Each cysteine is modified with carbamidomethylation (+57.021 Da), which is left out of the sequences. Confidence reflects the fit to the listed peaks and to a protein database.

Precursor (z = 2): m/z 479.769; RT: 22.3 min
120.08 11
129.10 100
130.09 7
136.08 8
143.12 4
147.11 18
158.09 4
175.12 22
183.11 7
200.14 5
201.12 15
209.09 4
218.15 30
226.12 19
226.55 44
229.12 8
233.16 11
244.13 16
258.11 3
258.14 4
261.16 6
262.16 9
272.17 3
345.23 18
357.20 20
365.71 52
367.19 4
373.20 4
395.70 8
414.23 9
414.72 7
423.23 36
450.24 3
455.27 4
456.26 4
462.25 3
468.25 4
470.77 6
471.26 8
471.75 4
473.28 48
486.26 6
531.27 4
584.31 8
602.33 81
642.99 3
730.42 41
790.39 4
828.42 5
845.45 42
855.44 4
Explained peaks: 602.33 is y5, 365.71 is y6 2+, 473.28 is y4, 845.45 is y7, 730.42 is y6, 423.23 is y7 2+, 175.12 is y1, 357.20 is y6-NH3 2+, 345.23 is y3, 244.13 is int(DK), 201.12 is a2, 414.23 is y7-H2O 2+, 584.31 is y5-H2O, 229.12 is b2, 414.72 is y7-NH3 2+, 470.77 is parent-H2O 2+, 486.26 is b4, 828.42 is y7-NH3, 158.09 is y1-NH3, 468.25 is b4-H2O, 258.14 is int(KE), 455.27 is y4-H2O
Candidate: LDKEQGLR 99%
PTMs: none
Calculated mass: 957.5243 Da
Protein: Phosphate butyryltransferase (CBS1_07980, A0ABX5QTS6)
Protein's organism: Fervidobacterium changbaicum
Cleavage: one end was not made by the enzyme
Order not shown by the fragments: G6-L7

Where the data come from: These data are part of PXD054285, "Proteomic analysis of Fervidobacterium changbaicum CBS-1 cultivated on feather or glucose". Sample from Fervidobacterium changbaicum. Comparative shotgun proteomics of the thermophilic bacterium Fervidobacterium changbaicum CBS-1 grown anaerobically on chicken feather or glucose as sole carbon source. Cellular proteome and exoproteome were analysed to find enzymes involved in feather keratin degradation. Sample details: strain: CBS-1; genome: CP026721. The protease here was trypsin. These spectra were measured on Orbitrap Exploris 480.